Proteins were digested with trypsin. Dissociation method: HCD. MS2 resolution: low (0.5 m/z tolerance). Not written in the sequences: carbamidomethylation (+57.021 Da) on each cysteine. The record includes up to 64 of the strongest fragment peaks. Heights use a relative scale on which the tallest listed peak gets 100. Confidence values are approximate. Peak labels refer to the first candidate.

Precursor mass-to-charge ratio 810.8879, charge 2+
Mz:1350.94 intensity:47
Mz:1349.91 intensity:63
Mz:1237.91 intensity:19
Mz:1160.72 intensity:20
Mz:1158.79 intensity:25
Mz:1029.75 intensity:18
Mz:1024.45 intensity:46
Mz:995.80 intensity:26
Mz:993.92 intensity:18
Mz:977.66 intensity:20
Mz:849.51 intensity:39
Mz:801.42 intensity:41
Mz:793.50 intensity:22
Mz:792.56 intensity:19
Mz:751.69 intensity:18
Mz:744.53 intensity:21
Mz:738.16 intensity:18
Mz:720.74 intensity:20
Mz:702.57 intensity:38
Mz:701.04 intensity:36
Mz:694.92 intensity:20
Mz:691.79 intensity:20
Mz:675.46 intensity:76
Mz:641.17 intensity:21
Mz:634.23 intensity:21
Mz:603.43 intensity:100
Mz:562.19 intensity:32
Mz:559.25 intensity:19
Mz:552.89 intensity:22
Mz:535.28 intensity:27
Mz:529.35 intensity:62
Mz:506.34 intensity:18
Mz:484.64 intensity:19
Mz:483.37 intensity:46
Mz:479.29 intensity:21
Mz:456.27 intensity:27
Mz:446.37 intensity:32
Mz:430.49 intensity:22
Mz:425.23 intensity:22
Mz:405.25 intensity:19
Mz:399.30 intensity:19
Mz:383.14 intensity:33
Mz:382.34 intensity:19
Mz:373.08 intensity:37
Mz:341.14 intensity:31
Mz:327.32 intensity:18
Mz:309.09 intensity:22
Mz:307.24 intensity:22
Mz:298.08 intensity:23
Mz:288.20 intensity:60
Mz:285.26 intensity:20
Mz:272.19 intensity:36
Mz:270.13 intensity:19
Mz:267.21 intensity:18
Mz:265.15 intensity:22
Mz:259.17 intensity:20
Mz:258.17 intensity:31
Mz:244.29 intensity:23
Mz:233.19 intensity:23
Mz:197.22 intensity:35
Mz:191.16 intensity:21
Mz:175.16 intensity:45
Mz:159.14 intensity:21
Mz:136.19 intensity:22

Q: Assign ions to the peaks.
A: y1 175.16, y2 288.20, y5 603.43, y6 702.57, y7 849.51, y7++ 425.23, y8 977.66, y11 1349.91, y11++ 675.46, b2 159.14, b3 272.19, y2-H2O 270.13, a3 244.29, a5 or y4-H2O 456.27, p-H2O++ 801.42, y11 iso1 1350.94

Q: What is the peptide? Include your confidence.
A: SALPDCQFVEADIR 0.99